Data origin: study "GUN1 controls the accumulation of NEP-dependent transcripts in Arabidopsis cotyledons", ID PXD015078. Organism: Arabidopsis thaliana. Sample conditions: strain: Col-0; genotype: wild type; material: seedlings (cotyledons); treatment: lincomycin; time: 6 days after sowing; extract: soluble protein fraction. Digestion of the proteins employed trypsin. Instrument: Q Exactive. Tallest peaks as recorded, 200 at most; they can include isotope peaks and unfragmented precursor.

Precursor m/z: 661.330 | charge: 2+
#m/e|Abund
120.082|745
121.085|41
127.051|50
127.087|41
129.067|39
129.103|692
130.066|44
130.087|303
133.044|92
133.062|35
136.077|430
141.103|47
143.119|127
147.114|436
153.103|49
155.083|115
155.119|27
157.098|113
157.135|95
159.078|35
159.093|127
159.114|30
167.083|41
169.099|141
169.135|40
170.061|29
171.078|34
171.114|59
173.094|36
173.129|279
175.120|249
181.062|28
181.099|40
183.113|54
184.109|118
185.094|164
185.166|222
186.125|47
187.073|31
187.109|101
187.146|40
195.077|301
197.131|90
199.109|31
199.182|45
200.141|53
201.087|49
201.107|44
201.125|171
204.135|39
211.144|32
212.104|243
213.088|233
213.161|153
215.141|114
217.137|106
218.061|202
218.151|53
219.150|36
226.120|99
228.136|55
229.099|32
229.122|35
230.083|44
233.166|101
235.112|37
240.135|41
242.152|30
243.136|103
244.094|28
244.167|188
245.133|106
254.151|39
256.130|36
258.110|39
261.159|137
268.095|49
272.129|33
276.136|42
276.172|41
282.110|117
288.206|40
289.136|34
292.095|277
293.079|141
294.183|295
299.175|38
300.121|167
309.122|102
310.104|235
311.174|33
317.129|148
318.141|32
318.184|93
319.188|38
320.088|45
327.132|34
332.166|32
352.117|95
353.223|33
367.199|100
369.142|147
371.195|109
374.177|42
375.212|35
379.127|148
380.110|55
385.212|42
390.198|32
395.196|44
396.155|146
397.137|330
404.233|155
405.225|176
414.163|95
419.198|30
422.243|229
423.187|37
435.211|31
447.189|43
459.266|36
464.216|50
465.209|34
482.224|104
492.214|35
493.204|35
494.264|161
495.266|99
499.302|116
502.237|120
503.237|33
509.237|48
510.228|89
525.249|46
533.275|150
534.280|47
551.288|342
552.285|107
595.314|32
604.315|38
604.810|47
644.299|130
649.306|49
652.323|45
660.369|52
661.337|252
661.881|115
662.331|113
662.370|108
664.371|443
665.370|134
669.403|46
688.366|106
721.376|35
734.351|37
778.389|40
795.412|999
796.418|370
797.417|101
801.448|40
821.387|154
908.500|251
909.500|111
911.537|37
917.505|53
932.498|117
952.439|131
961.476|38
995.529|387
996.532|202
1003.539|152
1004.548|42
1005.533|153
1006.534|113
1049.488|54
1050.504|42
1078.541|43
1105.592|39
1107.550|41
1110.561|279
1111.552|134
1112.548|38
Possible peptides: {"NPDSIMLEQFK": "99%"}
Modifications: none | Molecular formula: C58H92N14O19S | Theoretical neutral mass: 1320.6384 Da | Intensity explained: 52% | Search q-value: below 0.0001 | Protein's organism: Arabidopsis thaliana | Residues whose order the peaks leave open: none
Fragment ions: Imm-F = 120.082 | Imm-F iso1 = 121.085 | y1-H2O = 129.103 | y1-NH3 = 130.087 | y1 = 147.114 | internal-SI-CO = 173.129 | internal-SI-H2O = 183.113 | a2 = 184.109 | internal-PD-CO = 185.094 | b2-NH3 = 195.077 | internal-SI = 201.125 | b2 = 212.104 | internal-PD = 213.088 | internal-LE-CO = 215.141 | internal-IM-CO = 217.137 | internal-LE = 243.136 | internal-IM = 245.133 | internal-EQ = 258.110 | internal-QF = 276.136 | y2-H2O = 276.172 | internal-PDS-H2O = 282.110 | y2 = 294.183 | internal-PDS = 300.121 | b3-H2O = 309.122 | b3-NH3 = 310.104 | b3 = 327.132 | internal-SIM = 332.166 | internal-LEQ = 371.195 | internal-MLE = 374.177 | b4-H2O = 396.155 | b4-NH3 = 397.137 | y3-H2O = 404.233 | b4 = 414.163 | y3 = 422.243 | internal-MLEQ = 502.237 | internal-MLEQ iso1 = 503.237 | b5-H2O = 509.237 | b5-NH3 = 510.228 | y4-H2O = 533.275 | y4-H2O iso1 = 534.280 | y4 = 551.288 | y10++ = 604.315 | precursor-H2O++ = 652.323 | y5 = 664.371 | y5 iso1 = 665.370 | y6-NH3 = 778.389 | y6 = 795.412 | y6 iso1 = 796.418 | y6 iso2 = 797.417 | y7 = 908.500 | y7 iso1 = 909.500 | y8 = 995.529 | y8 iso1 = 996.532 | y9 = 1110.561